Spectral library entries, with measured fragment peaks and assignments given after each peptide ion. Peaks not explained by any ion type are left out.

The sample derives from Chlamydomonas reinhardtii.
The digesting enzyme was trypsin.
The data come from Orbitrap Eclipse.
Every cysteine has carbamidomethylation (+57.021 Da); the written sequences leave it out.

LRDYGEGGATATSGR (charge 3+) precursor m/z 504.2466
155.08 [3] internal AT-H2O
173.09 [11] internal AT
175.12 [5] y1
187.07 [7] internal GE
232.14 [7] y2
237.13 [4] y5-H2O²⁺
287.65 [22] y6-H2O²⁺
296.66 [14] y6²⁺
319.17 [30] y3
323.17 [12] y7-H2O²⁺
351.68 [10] y8-H2O²⁺
367.68 [6] b6²⁺
380.19 [13] y9-H2O²⁺
387.18 [4] b7-H2O²⁺
396.19 [7] b7²⁺
402.21 [4] y4-H2O
415.69 [9] b8-H2O²⁺
420.22 [100] y4
424.70 [10] b8²⁺
451.21 [7] b9-H2O²⁺
460.22 [13] b9²⁺
473.25 [9] y5-H2O
491.26 [83] y5
498.24 [84] parent-H2O³⁺
498.58 [86] parent-H2O³⁺ M+1
501.74 [15] b10-H2O²⁺
510.74 [16] b10²⁺
537.25 [9] b11-H2O²⁺
548.28 [7] b4
574.29 [10] y6-H2O
592.31 [73] y6
605.30 [19] b5
645.33 [7] y7-H2O
663.34 [11] y7
702.35 [6] y8-H2O
706.35 [5] a6
720.36 [6] y8
734.35 [34] b6
777.38 [7] y9
791.37 [17] b7
820.39 [8] a8
848.39 [54] b8
891.43 [16] a9
919.43 [46] b9
1002.46 [7] b10-H2O
1020.47 [6] b10
How sure: 99%